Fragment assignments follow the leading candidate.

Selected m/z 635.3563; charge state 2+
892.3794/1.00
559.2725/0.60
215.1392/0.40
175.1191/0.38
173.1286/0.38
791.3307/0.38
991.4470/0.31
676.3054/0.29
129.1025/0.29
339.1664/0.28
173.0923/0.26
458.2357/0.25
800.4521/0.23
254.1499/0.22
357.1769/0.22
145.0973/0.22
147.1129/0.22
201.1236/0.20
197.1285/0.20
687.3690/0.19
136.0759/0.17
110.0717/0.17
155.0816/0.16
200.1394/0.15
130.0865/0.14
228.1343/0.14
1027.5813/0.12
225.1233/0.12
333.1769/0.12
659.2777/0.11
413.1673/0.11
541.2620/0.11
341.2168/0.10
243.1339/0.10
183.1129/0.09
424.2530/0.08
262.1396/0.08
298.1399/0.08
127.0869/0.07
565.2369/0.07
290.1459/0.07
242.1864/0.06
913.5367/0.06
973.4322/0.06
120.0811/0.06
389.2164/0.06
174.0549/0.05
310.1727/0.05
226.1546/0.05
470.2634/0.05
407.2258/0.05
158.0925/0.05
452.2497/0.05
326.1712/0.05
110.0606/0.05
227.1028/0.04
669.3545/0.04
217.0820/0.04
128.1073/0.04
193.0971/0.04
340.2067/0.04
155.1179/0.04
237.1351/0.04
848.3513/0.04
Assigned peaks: y1 +K 147.1129 | y2 +D 262.1396 | y3 +A 333.1769 | y5 +PE 559.2725 | y6 +K 687.3690 | y7 +L 800.4521 | y8 +I 913.5367 | y9 +N 1027.5813 | b2 +EL 243.1339 | b3 +N 357.1769 | b4 +I 470.2634 | y1-H2O 129.1025 | y1-NH3 130.0865 | y5-H2O 541.2620 | y6-H2O 669.3545 | b2-H2O 225.1233 | b3-H2O 339.1664 | b4-H2O 452.2497 | a2 215.1392 | int(PEA) 298.1399 | int(LNI) 341.2168 | int(PEAD) 413.1673
Proposed peptide: ELNILKPEADK, probability 99%
PTMs: none; Molecular formula: C56H96N14O19; Calculated mass: 1268.6976 Da; Share of listed intensity explained: 37%; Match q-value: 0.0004; Neutral mass: 1268.698 Da; Order not fixed by the main ion series: E1-L2, P7-E8

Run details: Organisms in this study: Spodoptera frugiperda and Trichoplusia ni. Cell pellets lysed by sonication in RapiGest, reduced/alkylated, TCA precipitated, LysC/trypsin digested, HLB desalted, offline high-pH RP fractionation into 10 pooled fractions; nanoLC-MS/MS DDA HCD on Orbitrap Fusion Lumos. The sample: strain: Sf21; material: cells; extract: tryptic peptides, high pH reversed-phase prefractionated; method: MaxQuant Andromeda peak list, HCD FTMS. Protease for the digest: trypsin. Fragment m/z values are singly charged equivalents where a charge could be assigned, and as recorded otherwise.